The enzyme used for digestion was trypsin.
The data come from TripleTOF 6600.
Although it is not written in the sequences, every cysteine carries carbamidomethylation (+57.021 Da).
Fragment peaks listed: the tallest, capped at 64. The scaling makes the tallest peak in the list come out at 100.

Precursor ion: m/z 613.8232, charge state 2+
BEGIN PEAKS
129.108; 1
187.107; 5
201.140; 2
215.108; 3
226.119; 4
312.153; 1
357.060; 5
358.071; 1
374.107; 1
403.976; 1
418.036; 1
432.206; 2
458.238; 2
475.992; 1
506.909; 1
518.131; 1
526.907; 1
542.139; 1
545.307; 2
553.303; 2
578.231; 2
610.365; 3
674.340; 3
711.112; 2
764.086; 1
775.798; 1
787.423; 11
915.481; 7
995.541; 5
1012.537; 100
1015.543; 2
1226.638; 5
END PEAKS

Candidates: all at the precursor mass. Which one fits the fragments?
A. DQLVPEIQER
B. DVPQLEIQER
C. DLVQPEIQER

Chosen: B (DVPQLEIQER). Number of matched b and y ions: 3 for A, 7 for B and 3 for C.

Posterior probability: 0.99
What each peak is:
| m/z | ion |
|---|---|
| 187.107 | a2 |
| 226.119 | internal PQ |
| 312.153 | b3 |
| 458.238 | y7²⁺ |
| 545.307 | y4 |
| 553.303 | b5 |
| 674.340 | y5 |
| 787.423 | y6 |
| 915.481 | y7 |
| 1012.537 | y8 |